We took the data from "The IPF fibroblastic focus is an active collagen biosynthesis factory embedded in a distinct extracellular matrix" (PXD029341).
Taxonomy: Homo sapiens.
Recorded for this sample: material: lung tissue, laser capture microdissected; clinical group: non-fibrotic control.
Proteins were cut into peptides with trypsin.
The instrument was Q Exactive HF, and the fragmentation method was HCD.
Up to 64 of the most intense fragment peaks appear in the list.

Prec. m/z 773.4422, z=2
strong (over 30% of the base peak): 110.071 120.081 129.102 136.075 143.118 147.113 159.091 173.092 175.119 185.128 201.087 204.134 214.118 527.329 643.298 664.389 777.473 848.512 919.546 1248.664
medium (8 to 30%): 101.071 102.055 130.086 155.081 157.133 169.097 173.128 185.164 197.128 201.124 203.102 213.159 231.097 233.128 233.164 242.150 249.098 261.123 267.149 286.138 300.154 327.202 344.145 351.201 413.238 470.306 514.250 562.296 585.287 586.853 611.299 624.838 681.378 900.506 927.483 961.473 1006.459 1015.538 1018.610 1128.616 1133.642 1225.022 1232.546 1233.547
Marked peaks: 919.546 is y9, 664.389 is y6, 175.119 is y1, 185.128 is b2, 527.329 is y5, 848.512 is y8, 777.473 is y7, 1248.664 is y12, 110.071 is Imm-H, 157.133 is a2, 1018.610 is y10, 300.154 is internal ALD, 681.378 is y13++, 1133.642 is y11, 242.150 is internal VAA, 624.838 is y12++, 286.138 is internal DVA, 413.238 is b4, 470.306 is y4, 344.145 is internal LDD
Possible identities:
#1 LALDDVAALHGPVVR 99%
Chemical formula: C69H116N20O20; Theoretical neutral mass: 1544.8675 Da; Precursor error: +1.5 ppm; Share of listed intensity explained: 36%; Cleavages seen: 11 of 14; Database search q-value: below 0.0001; Measured neutral mass: 1544.870 Da; Order taken from the database: L1-A2, P12-V14